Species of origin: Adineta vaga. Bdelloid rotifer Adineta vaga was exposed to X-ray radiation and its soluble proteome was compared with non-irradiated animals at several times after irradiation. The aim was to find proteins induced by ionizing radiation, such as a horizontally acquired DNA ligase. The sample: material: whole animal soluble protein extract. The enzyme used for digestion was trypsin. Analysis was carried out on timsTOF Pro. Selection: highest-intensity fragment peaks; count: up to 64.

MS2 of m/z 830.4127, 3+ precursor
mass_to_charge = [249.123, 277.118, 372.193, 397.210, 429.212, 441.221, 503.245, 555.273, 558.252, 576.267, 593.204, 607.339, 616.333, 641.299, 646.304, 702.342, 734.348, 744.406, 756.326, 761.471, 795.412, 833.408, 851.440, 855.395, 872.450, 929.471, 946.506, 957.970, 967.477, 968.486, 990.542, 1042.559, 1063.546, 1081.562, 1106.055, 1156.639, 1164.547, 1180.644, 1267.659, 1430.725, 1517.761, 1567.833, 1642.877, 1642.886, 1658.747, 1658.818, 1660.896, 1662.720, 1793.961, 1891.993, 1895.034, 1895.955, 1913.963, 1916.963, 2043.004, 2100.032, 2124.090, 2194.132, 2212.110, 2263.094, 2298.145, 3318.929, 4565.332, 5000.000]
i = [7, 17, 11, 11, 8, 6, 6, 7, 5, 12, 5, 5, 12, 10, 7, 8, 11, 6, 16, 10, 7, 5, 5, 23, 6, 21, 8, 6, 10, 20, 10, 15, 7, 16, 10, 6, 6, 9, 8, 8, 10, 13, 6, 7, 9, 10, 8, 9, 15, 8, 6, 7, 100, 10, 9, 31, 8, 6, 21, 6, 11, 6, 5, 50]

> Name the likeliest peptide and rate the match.
EFLGEPDLASYSVLIVDEAHER (prob. 99%)

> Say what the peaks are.
1913.96 y17, 2100.03 y19, 855.40 y7, 968.49 y8, 277.12 b2, 756.33 y6, 1081.56 y9, 576.27 b5, 397.21 int(LGEP), 372.19 b3-H2O, 641.30 y5, 1517.76 y13, 2043.00 y18, 1267.66 y11, 1430.73 y12, 429.21 b4-H2O, 1895.96 y17-H2O, 249.12 a2, 1063.55 y9-H2O, 441.22 y3, 851.44 y15++, 558.25 b5-H2O

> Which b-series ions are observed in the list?
b2 and b5.

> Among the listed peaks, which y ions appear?
y3, y5, y6, y7, y8, y9, y11, y12, y13, y15, y17, y18 and y19.

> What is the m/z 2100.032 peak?
At m/z 2100.032: y19, corresponding to the last 19 residues (GEPDLASYSVLIVDEAHER), charge 1+.